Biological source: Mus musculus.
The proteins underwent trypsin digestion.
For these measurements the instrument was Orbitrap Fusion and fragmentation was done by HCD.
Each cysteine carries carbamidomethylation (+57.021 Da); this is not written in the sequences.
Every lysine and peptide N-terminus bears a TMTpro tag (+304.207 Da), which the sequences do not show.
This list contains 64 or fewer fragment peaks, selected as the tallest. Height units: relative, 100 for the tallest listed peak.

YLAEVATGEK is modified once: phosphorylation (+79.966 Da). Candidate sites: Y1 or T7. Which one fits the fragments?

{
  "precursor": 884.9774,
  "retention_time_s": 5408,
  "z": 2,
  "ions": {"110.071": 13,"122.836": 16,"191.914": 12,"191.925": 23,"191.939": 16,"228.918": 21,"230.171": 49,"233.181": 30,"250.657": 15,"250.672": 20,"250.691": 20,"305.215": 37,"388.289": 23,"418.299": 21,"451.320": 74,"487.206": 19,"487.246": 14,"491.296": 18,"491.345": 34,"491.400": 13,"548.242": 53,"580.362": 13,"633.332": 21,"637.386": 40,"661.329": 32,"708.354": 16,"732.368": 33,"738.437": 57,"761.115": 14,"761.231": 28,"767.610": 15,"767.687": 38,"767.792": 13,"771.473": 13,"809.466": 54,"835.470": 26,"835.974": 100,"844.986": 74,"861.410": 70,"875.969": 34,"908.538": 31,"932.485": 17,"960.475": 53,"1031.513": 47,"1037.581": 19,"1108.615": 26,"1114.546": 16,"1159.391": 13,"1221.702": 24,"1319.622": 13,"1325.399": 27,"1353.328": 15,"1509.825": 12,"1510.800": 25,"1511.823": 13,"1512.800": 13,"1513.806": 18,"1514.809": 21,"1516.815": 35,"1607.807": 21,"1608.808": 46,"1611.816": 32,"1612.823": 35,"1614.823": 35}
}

The ion evidence from y4 at 738.437, y5 at 809.466 and b4 at 861.410 matches a modified Y1 and not a modification on T7. Localized to Y1: Y[+79.9663]LAEVATGEK.

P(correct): 0.99
Ion assignments: 451.32 y1, 580.36 y2, 637.39 y3, 738.44 y4, 809.47 y5, 908.54 y6, 1037.58 y7, 1108.62 y8, 1221.70 y9, 548.24 b1, 661.33 b2, 732.37 b3, 861.41 b4, 960.48 b5, 1031.51 b6, 1114.55 b7-H2O, 633.33 a2, 932.49 a5, 875.97 precursor-H2O 2+, 305.22 tag ion